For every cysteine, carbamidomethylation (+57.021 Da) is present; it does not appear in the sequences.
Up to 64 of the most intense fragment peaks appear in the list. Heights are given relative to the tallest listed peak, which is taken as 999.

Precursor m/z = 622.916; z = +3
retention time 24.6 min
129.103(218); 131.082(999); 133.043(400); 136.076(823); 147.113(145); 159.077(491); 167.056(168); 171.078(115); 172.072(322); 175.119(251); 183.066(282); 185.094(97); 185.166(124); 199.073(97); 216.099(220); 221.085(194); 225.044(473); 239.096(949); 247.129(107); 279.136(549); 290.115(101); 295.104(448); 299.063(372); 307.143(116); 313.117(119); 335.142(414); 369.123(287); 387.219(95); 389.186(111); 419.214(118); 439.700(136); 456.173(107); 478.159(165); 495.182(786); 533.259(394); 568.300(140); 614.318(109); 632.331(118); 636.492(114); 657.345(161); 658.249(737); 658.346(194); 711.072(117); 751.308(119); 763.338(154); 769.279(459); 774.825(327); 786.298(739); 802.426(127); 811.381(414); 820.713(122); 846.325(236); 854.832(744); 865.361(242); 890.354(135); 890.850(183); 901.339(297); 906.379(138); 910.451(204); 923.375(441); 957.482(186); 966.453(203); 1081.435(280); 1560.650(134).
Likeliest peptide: SACERFNTDQYCCR, confident
Formula: C73H111N25O27S3
Calculated mass: 1865.7243 Da
Explained intensity: 47%
Bond coverage: 10 of 13
Stretches of unproven order: E4-F6
Labelled peaks: [(131.082, "a2"), (133.043, "C(cam) immonium"), (136.076, "Y immonium"), (159.077, "b2"), (175.119, "y1"), (216.099, "int. NT"), (478.159, "y3-NH3"), (495.182, "y3"), (658.249, "y4"), (751.308, "b6"), (769.279, "y5-NH3"), (774.825, "y11++"), (786.298, "y5"), (846.325, "y12-NH3++"), (854.832, "y12++"), (865.361, "b7"), (890.354, "y13++"), (890.850, "y13++ M+1"), (901.339, "y6"), (1081.435, "b9")]

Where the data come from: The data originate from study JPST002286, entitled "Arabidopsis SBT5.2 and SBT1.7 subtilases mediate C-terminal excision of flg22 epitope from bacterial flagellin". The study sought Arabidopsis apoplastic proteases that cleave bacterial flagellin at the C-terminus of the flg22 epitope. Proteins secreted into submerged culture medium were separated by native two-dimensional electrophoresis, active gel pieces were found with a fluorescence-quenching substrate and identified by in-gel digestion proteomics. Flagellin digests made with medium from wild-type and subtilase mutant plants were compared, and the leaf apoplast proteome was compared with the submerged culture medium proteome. The sample: organism: Arabidopsis thaliana; strain: Columbia; material: submerged culture medium; genotype: wild type; medium: B5 liquid medium with 1% sucrose; extract: Lys-C/trypsin digest. The digestion used trypsin. Acquisition: HCD on Q Exactive.